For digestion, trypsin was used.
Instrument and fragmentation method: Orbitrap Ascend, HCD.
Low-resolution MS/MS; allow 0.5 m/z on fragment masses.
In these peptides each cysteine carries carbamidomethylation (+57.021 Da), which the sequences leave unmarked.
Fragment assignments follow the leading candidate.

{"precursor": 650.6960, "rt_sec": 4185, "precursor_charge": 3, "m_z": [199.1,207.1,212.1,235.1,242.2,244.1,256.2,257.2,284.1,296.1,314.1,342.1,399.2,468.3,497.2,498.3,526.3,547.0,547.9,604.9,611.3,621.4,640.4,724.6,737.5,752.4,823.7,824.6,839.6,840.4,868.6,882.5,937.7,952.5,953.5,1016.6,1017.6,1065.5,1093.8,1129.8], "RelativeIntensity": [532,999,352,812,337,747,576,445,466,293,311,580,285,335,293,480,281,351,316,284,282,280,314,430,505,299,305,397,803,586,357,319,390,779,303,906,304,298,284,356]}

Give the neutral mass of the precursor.
1949.066 Da. Working: subtract the proton mass 1.00728 from the m/z, then multiply by 3.

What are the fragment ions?
284.1: y2 +VR[Label:13C(6)15N(4)], 640.4: y5 +VQE, 737.5: y6 +P, 824.6: y7 +S, 937.7: y8 +L, 526.3: y9^2 +I, 604.9: y11^2 +TG, 314.1: b3 +EAL, 296.1: b3-H2O, 611.3: b6-H2O, 498.3: b10-H2O^2

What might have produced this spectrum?
EALVDTLTGILSPVQEVR[Label:13C(6)15N(4)]
Conf.: 99%

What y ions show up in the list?
y2, y5, y6, y7, y8, y9 and y11.

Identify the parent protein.
Importin-9 (IPO9, Q96P70), residues 23 to 40.

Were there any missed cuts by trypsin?
Zero.